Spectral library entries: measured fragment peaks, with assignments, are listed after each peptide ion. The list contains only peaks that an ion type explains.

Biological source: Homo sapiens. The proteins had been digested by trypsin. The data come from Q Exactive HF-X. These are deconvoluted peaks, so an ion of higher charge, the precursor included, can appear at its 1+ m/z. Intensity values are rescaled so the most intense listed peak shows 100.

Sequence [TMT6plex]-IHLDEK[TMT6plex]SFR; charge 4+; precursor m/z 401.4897
```text
- (102.0552,3) (immonium E)
- (110.0715,100) (immonium H)
- (112.0872,7) (immonium R-NH3)
- (120.0811,17) (immonium F)
- (158.0928,12) (y1-NH3)
- (175.1195,58) (y1)
- (201.1238,3) (internal-LD-CO)
- (217.0826,3) (internal-DE-CO)
- (229.1188,3) (internal-LD)
- (230.1709,82) (tag ion)
- (240.6609,17) (b2²⁺)
- (245.0777,2) (internal-DE)
- (305.1614,3) (y2-NH3)
- (315.2603,48) (a1)
- (322.1882,4) (y2)
- (343.2553,94) (b1)
- (409.2204,9) (y3)
- (439.2599,3) (y5-H2O²⁺)
- (448.2647,12) (y5²⁺)
- (452.3194,16) (a2)
- (480.3146,52) (b2)
- (487.3085,3) (internal-EK[TMT6plex])
- (574.3409,3) (internal-EK[TMT6plex]S)
- (602.3361,7) (internal-DEK[TMT6plex])
- (689.3691,3) (internal-DEK[TMT6plex]S)
- (708.4261,15) (b4)
- (766.4798,15) (y4)
- (993.5291,4) (y6-NH3)
- (1010.5497,72) (y6)
```
ID confidence: very strong, 99%

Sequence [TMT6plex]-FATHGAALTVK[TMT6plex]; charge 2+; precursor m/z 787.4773
```text
- (110.0715,26) (immonium H)
- (195.0881,4) (internal-HG)
- (230.1710,100) (tag ion)
- (337.1629,4) (internal-HGAA)
- (349.2447,18) (a1)
- (376.2768,54) (y1)
- (377.2398,40) (b1)
- (420.2823,10) (a2)
- (443.2445,4) (b7²⁺)
- (448.2771,39) (b2)
- (475.3456,20) (y2)
- (521.3304,8) (a3)
- (531.3137,6) (b3-H2O)
- (549.3248,38) (b3)
- (576.3937,29) (y3)
- (658.3889,15) (a4)
- (686.3841,21) (b4)
- (689.4783,17) (y4)
- (743.4063,18) (b5)
- (760.5157,19) (y5)
- (814.4438,18) (b6)
- (831.5526,12) (y6)
- (885.4818,8) (b7)
- (888.5744,16) (y7)
- (1025.6343,4) (y8)
- (1197.7208,7) (y10)
```
ID confidence: very strong, 99%

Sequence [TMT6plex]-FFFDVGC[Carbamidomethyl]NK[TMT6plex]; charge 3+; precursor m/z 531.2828
```text
- (120.0810,46) (immonium F)
- (133.0433,26) (immonium C(cam))
- (157.0974,2) (internal-VG)
- (187.1082,4) (internal-DV-CO)
- (190.0649,5) (internal-GC[Carbamidomethyl]-CO)
- (215.1031,2) (internal-DV)
- (218.0600,8) (internal-GC[Carbamidomethyl])
- (230.1709,100) (tag ion)
- (263.1035,7) (internal-FD)
- (349.2444,15) (a1)
- (376.2766,51) (y1)
- (377.2397,47) (b1)
- (473.2932,18) (y2-NH3)
- (490.3200,81) (y2)
- (496.3137,10) (a2)
- (524.3084,66) (b2)
- (632.3414,1) (y3-H2O)
- (633.3242,7) (y3-NH3)
- (643.3820,4) (a3)
- (650.3507,24) (y3)
- (671.3769,25) (b3)
- (690.3455,3) (y4-NH3)
- (707.3723,33) (y4)
- (786.4045,65) (b4)
- (885.4733,1) (b5)
- (942.4960,2) (b6)
```
ID confidence: very strong, 99%

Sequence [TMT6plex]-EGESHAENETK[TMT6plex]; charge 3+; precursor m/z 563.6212
```text
- (110.0715,100) (immonium H)
- (230.1709,57) (tag ion)
- (376.2766,21) (y1)
- (477.3247,34) (y2)
- (517.2834,7) (a3)
- (545.2784,38) (b3)
- (588.3566,6) (y3-H2O)
- (604.3155,13) (a4)
- (606.3673,14) (y3)
- (614.2994,17) (b4-H2O)
- (632.3106,78) (b4)
- (720.4114,24) (y4)
- (741.3748,84) (a5)
- (751.3587,18) (b5-H2O)
- (769.3697,80) (b5)
- (812.4123,6) (a6)
- (840.4070,15) (b6)
- (849.4538,15) (y5)
- (920.4929,17) (y6)
- (969.4507,12) (b7)
```
ID confidence: very strong, 99%